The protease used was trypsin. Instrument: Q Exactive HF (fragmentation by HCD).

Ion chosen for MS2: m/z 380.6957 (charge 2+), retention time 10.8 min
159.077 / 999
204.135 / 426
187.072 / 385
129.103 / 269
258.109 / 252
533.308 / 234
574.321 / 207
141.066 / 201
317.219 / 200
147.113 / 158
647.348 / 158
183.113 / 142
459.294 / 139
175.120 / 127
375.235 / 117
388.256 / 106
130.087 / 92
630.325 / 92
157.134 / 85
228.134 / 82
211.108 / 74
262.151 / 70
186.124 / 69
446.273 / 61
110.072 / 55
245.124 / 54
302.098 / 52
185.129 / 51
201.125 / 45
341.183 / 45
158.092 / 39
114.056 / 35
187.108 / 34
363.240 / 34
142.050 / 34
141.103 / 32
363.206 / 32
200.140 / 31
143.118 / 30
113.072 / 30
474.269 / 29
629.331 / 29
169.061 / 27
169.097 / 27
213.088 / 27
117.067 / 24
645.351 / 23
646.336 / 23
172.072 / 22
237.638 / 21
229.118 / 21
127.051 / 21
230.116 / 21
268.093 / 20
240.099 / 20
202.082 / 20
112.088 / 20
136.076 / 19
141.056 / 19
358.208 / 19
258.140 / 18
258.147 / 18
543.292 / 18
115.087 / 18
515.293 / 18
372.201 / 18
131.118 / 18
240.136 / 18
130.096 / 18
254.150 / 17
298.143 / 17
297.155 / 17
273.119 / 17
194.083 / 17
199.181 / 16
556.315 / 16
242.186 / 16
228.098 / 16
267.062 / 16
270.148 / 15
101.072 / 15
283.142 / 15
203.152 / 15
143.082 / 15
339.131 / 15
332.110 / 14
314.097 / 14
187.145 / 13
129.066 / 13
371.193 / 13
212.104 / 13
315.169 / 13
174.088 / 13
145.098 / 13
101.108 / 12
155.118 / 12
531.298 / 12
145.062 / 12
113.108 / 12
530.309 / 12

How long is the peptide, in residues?
Its length is 8 residues.

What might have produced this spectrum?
{"DADAALGK": "99%"}

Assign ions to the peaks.
y1 (147.113), y2 (204.135), y3 (317.219), y4 (388.256), y5 (459.294), y6 (574.321), b2 (187.072), b3 (302.098), y1-H2O (129.103), y1-NH3 (130.087), y2-H2O (186.124), y2-NH3 (187.108), y6-H2O (556.315), b2-H2O (169.061), a2 (159.077), int AA-CO (115.087), int AA (143.082), int AL-CO (157.134), int AL (185.129), int ADA (258.109), int DAAL (371.193), immonium K (101.108)

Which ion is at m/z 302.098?
The ion b3 gives the peak at m/z 302.098; it corresponds to the first 3 residues (DAD), charge 1+.

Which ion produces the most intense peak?
That peak, m/z 159.077, is a2: the first 2 residues (DA), charge 1+, minus CO.

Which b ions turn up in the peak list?
b2 and b3.

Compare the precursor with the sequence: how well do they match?
Taking 380.6954 as the calculated m/z, the error equals +0.7 ppm.